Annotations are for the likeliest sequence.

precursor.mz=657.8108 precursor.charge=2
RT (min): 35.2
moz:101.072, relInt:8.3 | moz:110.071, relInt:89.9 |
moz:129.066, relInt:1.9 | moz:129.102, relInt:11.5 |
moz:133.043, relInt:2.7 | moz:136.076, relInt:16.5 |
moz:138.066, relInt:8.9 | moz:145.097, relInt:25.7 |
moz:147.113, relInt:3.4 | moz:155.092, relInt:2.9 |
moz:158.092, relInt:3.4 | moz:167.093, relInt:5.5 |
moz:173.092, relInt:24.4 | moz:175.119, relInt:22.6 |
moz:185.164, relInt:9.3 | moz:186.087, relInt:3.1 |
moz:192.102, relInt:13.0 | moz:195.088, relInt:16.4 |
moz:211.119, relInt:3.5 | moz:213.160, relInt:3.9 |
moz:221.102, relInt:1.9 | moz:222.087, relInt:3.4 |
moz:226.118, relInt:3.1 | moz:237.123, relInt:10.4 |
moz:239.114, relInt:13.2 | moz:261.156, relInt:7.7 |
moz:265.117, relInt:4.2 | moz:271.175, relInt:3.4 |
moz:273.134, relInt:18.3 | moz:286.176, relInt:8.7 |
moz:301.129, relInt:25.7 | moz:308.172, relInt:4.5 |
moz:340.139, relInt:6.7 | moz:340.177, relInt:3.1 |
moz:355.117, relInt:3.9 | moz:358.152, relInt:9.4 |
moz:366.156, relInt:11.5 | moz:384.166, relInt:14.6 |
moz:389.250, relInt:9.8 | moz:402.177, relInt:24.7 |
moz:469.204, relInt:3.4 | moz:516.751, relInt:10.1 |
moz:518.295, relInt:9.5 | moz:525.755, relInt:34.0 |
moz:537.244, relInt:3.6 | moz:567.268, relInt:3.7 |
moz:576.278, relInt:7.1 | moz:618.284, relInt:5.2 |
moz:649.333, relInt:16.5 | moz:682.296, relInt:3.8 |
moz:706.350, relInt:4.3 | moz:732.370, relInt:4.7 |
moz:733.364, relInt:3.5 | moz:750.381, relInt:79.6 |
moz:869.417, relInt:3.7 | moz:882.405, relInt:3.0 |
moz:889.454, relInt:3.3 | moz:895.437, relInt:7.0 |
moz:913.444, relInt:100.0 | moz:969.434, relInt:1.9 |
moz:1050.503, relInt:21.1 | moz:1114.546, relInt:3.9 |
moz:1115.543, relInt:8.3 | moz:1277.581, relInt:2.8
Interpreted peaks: 913.444 y7+ | 110.071 H immonium | 750.381 y6+ | 525.755 y8++ | 301.129 internal HY | 402.177 b3+ | 175.119 y1+ | 1050.503 y8+ | 273.134 internal HY-CO | 649.333 y5+ | 136.076 Y immonium | 384.166 b3-H2O+ | 239.114 internal TH | 237.123 a2+ | 516.751 y8-H2O++ | 389.250 y3+ | 518.295 y4+ | 576.278 y9++ | 895.437 y7-H2O+ | 732.370 y6-H2O+ | 265.117 b2+ | 567.268 y9-H2O++ | 211.119 internal TH-CO | 158.092 y1-NH3+ | 271.175 y2-NH3+ | 221.102 internal TH-H2O
Sequence: YTHYTMETLR, probability 99%
Modifications: none; Calculated mass: 1313.6074 Da; Explained intensity: 69%; Cleavages seen: 8 of 9; From protein: F-actin cross-linking protein (DPMN_090261, A0A9D4KXE1); Measured neutral mass: 1313.607 Da

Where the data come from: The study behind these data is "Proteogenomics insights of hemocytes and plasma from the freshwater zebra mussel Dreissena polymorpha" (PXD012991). The sample was prepared from Dreissena polymorpha. The protease used was trypsin. The spectra were recorded on Q Exactive.